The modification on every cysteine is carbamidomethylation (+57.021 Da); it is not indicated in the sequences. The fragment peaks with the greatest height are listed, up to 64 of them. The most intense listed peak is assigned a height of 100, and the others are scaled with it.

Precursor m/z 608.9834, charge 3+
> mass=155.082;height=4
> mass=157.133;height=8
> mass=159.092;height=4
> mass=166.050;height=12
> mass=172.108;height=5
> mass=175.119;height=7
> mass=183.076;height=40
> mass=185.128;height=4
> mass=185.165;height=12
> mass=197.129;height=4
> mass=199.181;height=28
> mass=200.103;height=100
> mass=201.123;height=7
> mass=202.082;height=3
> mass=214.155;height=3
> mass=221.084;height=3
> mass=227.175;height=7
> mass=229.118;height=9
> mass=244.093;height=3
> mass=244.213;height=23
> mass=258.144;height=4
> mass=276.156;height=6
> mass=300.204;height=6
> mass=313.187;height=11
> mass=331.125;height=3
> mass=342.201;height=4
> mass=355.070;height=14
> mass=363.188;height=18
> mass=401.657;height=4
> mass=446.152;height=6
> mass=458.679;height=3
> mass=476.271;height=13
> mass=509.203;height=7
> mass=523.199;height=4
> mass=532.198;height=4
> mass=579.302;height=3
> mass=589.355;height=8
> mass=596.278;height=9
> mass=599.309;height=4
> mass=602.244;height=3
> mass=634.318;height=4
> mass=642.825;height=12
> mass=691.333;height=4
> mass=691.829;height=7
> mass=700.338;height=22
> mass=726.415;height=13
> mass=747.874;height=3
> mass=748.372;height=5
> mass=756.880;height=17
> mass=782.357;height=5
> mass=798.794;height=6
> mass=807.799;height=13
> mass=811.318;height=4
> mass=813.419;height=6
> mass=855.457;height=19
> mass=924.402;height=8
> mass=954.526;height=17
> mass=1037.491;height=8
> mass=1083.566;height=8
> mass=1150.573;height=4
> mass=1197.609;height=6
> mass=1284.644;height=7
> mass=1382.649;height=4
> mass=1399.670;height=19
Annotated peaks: b2 200.10, b2-NH3 183.08, II-CO internal 199.18, y12++ 700.34, y7 855.46, y12 1399.67, y3 363.19, y13++ 756.88, y8 954.53, y6 726.42, y4 476.27, y11++ 642.83, b3 313.19, ID internal 229.12, y9 1083.57, y5 589.36, II internal 227.18, LS internal 201.12, y11 1284.64, y12-NH3++ 691.83, y10 1197.61, DSNE internal 446.15, y14++ 813.42, y2 276.16, y13-NH3++ 748.37, a2 172.11, y12-H2O++ 691.33, y2-H2O 258.14, y10++ 599.31, IID internal 342.20, y12-NH3 1382.65, y13-H2O++ 747.87, NE internal 244.09, SN internal 202.08, SNE internal 331.13
ID: AQIIDSNEVEHILSEK, 99%
Modifications: none | Calculated mass: 1823.9265 Da | Matched intensity: 70% | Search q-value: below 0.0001 | From protein: non-specific serine/threonine protein kinase (EHI_053040, C4M3C2) | Residues: 152-167 | Species: Entamoeba histolytica | Order taken from the database: A1-Q2, E15-K16

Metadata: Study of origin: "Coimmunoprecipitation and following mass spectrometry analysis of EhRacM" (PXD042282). Species: Entamoeba histolytica HM-1:IMSS. Sample details: strain: HM-1:IMSS; material: trophozoites; genotype: empty vector (pEhEx-HA mock); treatment: DSP crosslinking; medium: BIS medium; extract: anti-HA co-immunoprecipitation eluate. Digestion was done with trypsin. Data acquired on Orbitrap Fusion Lumos.